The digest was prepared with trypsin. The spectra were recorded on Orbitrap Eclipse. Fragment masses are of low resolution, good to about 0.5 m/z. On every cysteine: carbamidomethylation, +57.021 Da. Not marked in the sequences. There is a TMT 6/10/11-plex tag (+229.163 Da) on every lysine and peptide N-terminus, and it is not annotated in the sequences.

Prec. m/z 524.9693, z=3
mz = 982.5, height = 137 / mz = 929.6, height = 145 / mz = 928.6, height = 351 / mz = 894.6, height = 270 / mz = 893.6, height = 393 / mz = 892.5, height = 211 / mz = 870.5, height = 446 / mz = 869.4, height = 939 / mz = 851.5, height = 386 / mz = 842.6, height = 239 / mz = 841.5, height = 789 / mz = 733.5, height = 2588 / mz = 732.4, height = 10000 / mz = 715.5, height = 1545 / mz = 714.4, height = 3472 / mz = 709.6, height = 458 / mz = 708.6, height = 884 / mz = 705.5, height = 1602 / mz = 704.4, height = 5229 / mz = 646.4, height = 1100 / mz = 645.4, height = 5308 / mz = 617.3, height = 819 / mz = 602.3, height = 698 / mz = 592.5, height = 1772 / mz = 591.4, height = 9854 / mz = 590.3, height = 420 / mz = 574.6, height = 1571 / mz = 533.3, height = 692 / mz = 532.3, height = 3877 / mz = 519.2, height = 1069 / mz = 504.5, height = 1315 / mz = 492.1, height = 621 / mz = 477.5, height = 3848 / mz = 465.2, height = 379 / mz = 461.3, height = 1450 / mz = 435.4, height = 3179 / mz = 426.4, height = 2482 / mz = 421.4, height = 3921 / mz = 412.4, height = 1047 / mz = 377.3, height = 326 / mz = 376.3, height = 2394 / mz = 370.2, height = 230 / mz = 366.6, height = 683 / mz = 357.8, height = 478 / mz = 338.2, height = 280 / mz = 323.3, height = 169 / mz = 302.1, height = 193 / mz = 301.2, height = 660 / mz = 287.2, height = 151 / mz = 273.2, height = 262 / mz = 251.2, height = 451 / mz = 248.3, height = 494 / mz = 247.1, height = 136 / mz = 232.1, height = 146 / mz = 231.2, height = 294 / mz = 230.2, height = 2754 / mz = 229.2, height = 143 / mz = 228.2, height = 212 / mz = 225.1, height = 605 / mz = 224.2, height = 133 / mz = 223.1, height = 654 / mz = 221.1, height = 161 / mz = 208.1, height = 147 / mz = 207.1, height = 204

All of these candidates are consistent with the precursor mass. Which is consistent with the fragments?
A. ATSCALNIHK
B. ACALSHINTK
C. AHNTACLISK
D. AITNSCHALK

Answer: B
How many b and y ions does each candidate match? 2 for A, 17 for B, 4 for C and 2 for D.

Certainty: very high, 99%
Fragment matches: y1 376.3, y2 477.5, y3 591.4, y4 704.4, y5 841.5, y5^2+ 421.4, y6 928.6, b1 301.2, b2 461.3, b3 532.3, b4 645.4, b5 732.4, b6 869.4, b6^2+ 435.4, b7 982.5, y5-H2O^2+ 412.4, b5-H2O 714.4, b5-H2O^2+ 357.8, b6-H2O 851.5, b6-H2O^2+ 426.4, b9-H2O^2+ 590.3, a1 273.2, a4 617.3, prec-H2O^3+ 519.2, y1 isotope 377.3, b3 isotope 533.3, y3 isotope 592.5, b4 isotope 646.4, y4 isotope 705.5, b5-H2O isotope 715.5, b5 isotope 733.5, y5 isotope 842.6, b6 isotope 870.5, y6 isotope 929.6